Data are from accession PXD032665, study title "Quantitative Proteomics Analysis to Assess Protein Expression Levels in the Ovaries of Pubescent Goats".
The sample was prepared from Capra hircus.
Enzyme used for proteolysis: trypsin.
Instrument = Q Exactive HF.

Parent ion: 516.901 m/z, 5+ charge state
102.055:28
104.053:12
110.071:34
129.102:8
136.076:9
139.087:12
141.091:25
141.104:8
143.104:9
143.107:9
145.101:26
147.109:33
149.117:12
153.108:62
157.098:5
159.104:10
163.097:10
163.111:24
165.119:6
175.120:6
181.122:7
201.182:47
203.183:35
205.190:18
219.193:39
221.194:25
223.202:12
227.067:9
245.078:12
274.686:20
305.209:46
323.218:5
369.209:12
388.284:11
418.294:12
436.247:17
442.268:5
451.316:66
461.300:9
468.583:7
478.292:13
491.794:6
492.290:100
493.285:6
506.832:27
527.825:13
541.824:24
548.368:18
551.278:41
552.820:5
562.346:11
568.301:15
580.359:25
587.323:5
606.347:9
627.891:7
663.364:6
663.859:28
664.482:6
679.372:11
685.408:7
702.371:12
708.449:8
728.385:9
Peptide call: [iTRAQ8plex]-MDK[iTRAQ8plex]VEDELK[iTRAQ8plex]EK[iTRAQ8plex]
Posterior probability: 0.99
Other contenders: none
PTMs: an iTRAQ 8-plex tag on the N-terminus, an iTRAQ 8-plex tag on K3, an iTRAQ 8-plex tag on K9 and an iTRAQ 8-plex tag on K11 | Calculated monoisotopic mass: 2579.4915 Da | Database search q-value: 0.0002 | Protein match: Structural maintenance of chromosomes protein (SMC1A, A0A452DY79) | Protein's organism: Capra hircus | Precursor neutral mass: 2579.469 Da | Order not shown by the fragments: none
Peak identities:
451.316 y1+
580.359 y2+
506.832 y3++
627.891 y5++
685.408 y6++
436.247 b1+
551.278 b2+
492.290 b3++
541.824 b4++
606.347 b5++
663.859 b6++
728.385 b7++
562.346 y2-H2O+
102.055 imm E
104.053 imm M
305.209 tag ion